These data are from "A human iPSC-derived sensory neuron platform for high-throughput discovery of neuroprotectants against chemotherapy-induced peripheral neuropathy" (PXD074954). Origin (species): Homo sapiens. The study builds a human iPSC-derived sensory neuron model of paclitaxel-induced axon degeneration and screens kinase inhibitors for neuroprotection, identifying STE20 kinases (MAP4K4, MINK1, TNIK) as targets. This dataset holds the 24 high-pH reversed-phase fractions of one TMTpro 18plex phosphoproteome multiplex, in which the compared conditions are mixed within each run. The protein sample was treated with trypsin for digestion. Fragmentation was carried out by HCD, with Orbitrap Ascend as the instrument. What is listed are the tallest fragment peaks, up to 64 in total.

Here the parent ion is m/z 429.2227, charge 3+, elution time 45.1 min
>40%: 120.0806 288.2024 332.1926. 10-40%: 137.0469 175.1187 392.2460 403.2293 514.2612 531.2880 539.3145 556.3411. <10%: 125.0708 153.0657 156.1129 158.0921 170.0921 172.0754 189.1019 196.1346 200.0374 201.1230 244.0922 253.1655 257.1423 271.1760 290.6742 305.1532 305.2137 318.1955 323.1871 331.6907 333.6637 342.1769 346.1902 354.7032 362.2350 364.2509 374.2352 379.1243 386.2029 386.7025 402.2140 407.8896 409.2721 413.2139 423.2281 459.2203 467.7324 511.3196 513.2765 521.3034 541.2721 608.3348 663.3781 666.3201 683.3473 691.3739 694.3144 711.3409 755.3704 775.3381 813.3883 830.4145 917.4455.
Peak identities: 175.1187 y1, 288.2024 y2, 403.2293 y3, 531.2880 y4, 392.2460 b1, 539.3145 b2, 608.3348 b3, 755.3704 b4, 158.0921 y1-NH3, 271.1760 y2-NH3, 386.2029 y3-NH3, 513.2765 y4-H2O, 514.2612 y4-NH3, 257.1423 y4-H2O++, 683.3473 y6-CH4SO, 830.4145 y7-CH4SO, 521.3034 b2-H2O, 691.3739 b4-CH4SO, 364.2509 a1, 511.3196 a2, 407.8896 parent-CH4SO+++, 244.0922 int. QD, 120.0806 F immonium, 305.2137 tag ion
Sequence: [TMTpro]-SFS[Dehydrated]M[Oxidation]QDLR
Est. probability: 90%
Modifications: a TMTpro tag on the N-terminus, dehydration on S3 and oxidation on M4; Elemental formula: C49[13C]7H89N13[15N]2O17S; Intensity explained: 66%; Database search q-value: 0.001; Source protein: Receptor expression-enhancing protein 4 (REEP4, Q9H6H4); Location: 150-157; Taxon: Homo sapiens; Stretches of unproven order: none